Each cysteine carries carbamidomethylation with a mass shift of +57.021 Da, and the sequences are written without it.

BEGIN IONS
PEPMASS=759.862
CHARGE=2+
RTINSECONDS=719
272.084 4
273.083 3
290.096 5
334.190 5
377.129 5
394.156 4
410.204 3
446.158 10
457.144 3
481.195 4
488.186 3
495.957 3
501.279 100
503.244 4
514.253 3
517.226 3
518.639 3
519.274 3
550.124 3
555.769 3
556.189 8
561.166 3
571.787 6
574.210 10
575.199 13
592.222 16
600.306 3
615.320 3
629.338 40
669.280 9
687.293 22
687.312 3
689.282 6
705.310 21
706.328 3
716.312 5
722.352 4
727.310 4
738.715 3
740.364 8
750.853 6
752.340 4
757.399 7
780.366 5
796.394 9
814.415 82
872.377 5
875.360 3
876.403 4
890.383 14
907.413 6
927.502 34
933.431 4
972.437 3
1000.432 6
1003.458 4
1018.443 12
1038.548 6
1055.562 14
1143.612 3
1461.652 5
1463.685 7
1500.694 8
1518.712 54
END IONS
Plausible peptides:
1. SSDSSQLGQQPASAR [confident]
PTMs: none
Molecular formula: C59H99N21O26
Calculated mass: 1517.7070 Da
Cleavages seen: 8 of 14
Residues whose order the peaks leave open: S1-D3, P11-R15
Ions assigned: y5 at 501.279, y8 at 814.415, precursor at 1518.712, y6 at 629.338, y9 at 927.502, b7-H2O at 687.293, b7 at 705.310, b6 at 592.222, y10 at 1055.562, b9 at 890.383, b6-NH3 at 575.199, b10 at 1018.443, b5-H2O at 446.158, b6-H2O at 574.210, y8-H2O at 796.394, y7-NH3 at 740.364, y7 at 757.399, precursor-H2O++ at 750.853, y10-NH3 at 1038.548, b10-H2O at 1000.432, b4 at 377.129, b9-H2O at 872.377, b3 at 290.096, b3-H2O at 272.084, y10-H2O++ at 519.274, y12++ at 615.320

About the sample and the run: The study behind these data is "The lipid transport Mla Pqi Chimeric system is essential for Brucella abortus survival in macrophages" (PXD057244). Origin (species): Brucella abortus. Experimental condition: material: cell lysate; extract: Strep-tag affinity pull-down of MpcA (MagStrep XT beads). Proteins were digested with trypsin. Tandem mass spectra were obtained on timsTOF Pro.